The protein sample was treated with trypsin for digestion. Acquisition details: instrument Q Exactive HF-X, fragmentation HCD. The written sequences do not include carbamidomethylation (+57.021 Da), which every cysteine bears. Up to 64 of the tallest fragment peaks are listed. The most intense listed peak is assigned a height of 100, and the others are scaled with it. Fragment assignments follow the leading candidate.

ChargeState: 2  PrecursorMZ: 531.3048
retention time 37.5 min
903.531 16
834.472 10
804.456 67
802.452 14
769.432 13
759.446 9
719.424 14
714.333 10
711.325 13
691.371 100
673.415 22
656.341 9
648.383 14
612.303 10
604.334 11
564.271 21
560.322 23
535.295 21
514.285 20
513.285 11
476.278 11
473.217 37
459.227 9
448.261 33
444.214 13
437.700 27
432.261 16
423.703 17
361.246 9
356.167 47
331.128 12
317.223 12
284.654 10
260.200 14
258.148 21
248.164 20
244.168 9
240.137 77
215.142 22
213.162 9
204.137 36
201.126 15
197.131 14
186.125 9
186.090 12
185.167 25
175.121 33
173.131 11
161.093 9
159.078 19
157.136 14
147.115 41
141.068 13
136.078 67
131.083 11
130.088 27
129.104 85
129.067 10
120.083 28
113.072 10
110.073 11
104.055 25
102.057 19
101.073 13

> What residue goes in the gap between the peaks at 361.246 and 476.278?
The gap equals 115.032 and corresponds to aspartate (D), which has a residue mass of 115.027.

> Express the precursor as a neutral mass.
It is 1060.595 Da, since (m/z − 1.00728) × 2 gives that value.

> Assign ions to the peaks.
147.115  y1 +K
248.164  y2 +T
361.246  y3 +I
476.278  y4 +D
604.334  y5 +Q
691.371  y6 +S
804.456  y7 +L
903.531  y8 +V
159.078  b2 +GT
258.148  b3 +V
129.104  y1-H2O
130.088  y1-NH3
141.068  b2-H2O
240.137  b3-H2O
131.083  a2
331.128  int SQD
444.214  int LSQD
101.073  immonium Q

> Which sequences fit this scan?
GTVLSQDITK, high, 99%
Looks chimeric with: TSNRHDYALSPFGK (3+), giving y2 204.137, y4 448.261, y5 535.295, y6 648.383, b6 711.325